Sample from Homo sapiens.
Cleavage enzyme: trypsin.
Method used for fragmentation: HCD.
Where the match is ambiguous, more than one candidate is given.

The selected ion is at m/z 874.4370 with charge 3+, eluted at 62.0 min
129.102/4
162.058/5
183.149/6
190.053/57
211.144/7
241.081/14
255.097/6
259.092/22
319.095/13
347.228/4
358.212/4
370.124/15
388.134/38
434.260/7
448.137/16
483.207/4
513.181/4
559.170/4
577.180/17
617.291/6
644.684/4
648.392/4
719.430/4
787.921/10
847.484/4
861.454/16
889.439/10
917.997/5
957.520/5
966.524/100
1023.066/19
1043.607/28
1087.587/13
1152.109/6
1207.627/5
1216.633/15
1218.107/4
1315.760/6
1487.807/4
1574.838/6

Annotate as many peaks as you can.
347.228 y3; 434.260 y4; 648.392 y6; 719.430 y7; 847.484 y8; 1043.607 y10; 1315.760 y13; 1487.807 y15; 1574.838 y16; 787.921 y16²⁺; 861.454 y17²⁺; 917.997 y18²⁺; 966.524 y19²⁺; 1023.066 y20²⁺; 1087.587 y21²⁺; 1152.109 y22²⁺; 1216.633 y23²⁺; 190.053 b1; 319.095 b2; 448.137 b3; 577.180 b4; 129.102 y1-H2O; 957.520 y19-H2O²⁺; 1207.627 y23-H2O²⁺; 255.097 b2-CH4SO; 513.181 b4-CH4SO; 559.170 b4-H2O; 162.058 a1; 183.149 internal LP-CO; 211.144 internal LP; 241.081 internal EE-H2O; 259.092 internal EE; 358.212 internal PLF; 370.124 internal EEE-H2O; 388.134 internal EEE; 617.291 internal PLFSGD

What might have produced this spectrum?
(+42.01)-M(+15.99)EEELPLFSGDSGKPVQATLSSLK [0.99]

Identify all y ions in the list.
y3, y4, y6, y7, y8, y10, y13, y15, y16, y17, y18, y19, y20, y21, y22 and y23.

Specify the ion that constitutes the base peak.
That peak, m/z 966.524, is y19²⁺: the last 19 residues (PLFSGDSGKPVQATLSSLK), charge 2+.